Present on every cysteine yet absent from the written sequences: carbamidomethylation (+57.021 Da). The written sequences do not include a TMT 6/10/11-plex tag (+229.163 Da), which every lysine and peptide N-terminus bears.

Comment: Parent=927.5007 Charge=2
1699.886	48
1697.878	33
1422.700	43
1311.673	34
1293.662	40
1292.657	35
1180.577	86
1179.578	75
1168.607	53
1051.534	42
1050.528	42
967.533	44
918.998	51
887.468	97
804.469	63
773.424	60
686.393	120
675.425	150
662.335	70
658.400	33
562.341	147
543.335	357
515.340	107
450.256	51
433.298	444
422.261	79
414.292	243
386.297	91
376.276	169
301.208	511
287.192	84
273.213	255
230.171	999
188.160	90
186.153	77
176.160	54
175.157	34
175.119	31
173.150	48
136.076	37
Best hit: ALEE[Methyl]SNYELEGK, 0.90
Formula: C76[13C]8H134N16[15N]2O28
Calculated mass: 1852.9824 Da
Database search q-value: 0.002
Explained peaks:
y1	376.276
y2	433.298
y3	562.341
y4	675.425
y5	804.469
y6	967.533
y8	1168.607
y9	1311.673
b1	301.208
b2	414.292
b3	543.335
b4	686.393
b5	773.424
b6	887.468
b7	1050.528
b8	1179.578
b9	1292.657
y4-NH3	658.400
y9-H2O	1293.662
y10-H2O	1422.700
a1	273.213
a2	386.297
a3	515.340
Y immonium	136.076
whole tag	230.171
b7 isotope	1051.534
b8 isotope	1180.577

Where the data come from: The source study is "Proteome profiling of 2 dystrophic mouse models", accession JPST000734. This one is from Mus musculus. Recorded for this sample: strain: C57BL/6 background; material: tibialis anterior muscle; health: mixed: healthy and Duchenne muscular dystrophy models; multiplexed genotypes: wild type, mdx, mdx52 (3 mice each); fraction: IEF fraction 36. Digested with trypsin. Which instrument and fragmentation? Q Exactive and HCD.